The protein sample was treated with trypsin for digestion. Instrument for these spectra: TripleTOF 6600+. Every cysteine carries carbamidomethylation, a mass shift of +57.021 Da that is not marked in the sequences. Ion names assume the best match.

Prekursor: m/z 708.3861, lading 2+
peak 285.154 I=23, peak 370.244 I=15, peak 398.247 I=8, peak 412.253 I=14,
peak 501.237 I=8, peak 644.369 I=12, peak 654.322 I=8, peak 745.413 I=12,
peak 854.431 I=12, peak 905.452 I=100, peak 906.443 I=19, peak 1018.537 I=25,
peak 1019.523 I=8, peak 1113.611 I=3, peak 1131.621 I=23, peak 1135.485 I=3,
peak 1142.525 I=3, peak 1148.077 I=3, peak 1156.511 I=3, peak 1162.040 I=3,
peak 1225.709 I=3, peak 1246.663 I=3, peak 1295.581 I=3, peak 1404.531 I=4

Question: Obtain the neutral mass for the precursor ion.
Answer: 1414.758 Da, found by subtracting 1.00728 from the m/z and multiplying the difference by 2.

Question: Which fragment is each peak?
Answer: 644.369 (y(5)+) | 745.413 (y(6)+) | 905.452 (y(7)+) | 1018.537 (y(8)+) | 1131.621 (y(9)+) | 285.154 (b(3)+) | 398.247 (b(4)+) | 1113.611 (b(10)+) | 654.322 (b(6)-NH3+) | 370.244 (a(4)+)

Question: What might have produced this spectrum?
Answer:
1. AVNLLCTLIDQR, probability 99%

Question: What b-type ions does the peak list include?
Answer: b3, b4 and b10.

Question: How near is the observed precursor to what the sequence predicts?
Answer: The deviation from the calculated m/z of 708.3874 is -1.8 ppm.

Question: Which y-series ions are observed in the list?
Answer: y5, y6, y7, y8 and y9.